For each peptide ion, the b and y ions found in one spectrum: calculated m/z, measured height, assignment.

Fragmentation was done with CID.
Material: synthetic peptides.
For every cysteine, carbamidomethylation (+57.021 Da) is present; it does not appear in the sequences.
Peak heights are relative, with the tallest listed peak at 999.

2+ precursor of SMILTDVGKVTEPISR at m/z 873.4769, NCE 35
262.151|20 y2; 332.164|110 b3; 445.248|70 b4; 465.274|10 y8++
472.288|559 y4; 473.257|140 b9++; 493.785|10 y9++; 543.319|80 y10++
546.296|40 b5; 573.315|20 b11++; 600.833|60 y11++; 601.330|160 y5
651.357|170 y12++; 661.323|100 b6; 686.363|30 b13++; 702.378|539 y6
707.899|330 y13++; 742.905|380 b14++; 760.391|130 b7; 764.441|300 y14++
786.421|10 b15++; 801.446|619 y7; 817.412|70 b8; 829.961|40 y15++
929.541|260 y8; 945.507|40 b9; 986.563|999 y9; 1044.576|270 b10
1085.631|500 y10; 1145.623|60 b11; 1200.658|350 y11; 1274.666|210 b12
1301.706|350 y12; 1414.790|120 y13; 1484.803|20 b14; 1527.874|20 y14
1571.835|30 b15

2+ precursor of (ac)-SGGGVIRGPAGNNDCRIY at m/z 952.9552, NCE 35
301.114|40 b4; 400.183|60 b5; 447.743|50 b10++; 451.266|20 y3
513.267|20 b6; 611.297|969 y4; 669.368|120 b7; 696.826|10 y12++
726.389|50 b8; 727.826|30 b15++; 753.368|10 y13++; 805.876|340 b16++
823.442|20 b9; 840.367|30 y6; 862.418|80 b17++; 888.434|20 y17++
894.479|70 b10; 1011.431|40 y8; 1065.544|40 b12; 1082.468|30 y9
1179.587|80 b13; 1236.543|170 y11; 1294.613|999 b14; 1454.644|20 b15

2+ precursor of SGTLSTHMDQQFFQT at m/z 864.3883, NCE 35
248.124|20 y2; 342.669|10 b7++; 359.193|160 b4; 395.193|110 y3
408.189|20 b8++; 446.225|20 b5; 465.703|20 b9++; 529.732|20 b10++
542.261|100 y4; 547.272|10 b6; 591.256|20 y9++; 593.761|80 b11++
641.780|50 y10++; 667.296|270 b12++; 670.320|110 y5; 684.331|90 b7
685.296|90 y11++; 740.830|450 b13++; 792.362|60 y13++; 798.378|170 y6
804.859|999 b14++; 815.372|170 b8; 820.872|100 y14++; 913.405|30 y7
930.399|160 b9; 1044.446|30 y8; 1058.457|220 b10; 1181.504|50 y9
1186.516|490 b11; 1282.552|30 y10; 1333.584|519 b12; 1369.584|110 y11
1480.653|509 b13; 1482.668|20 y12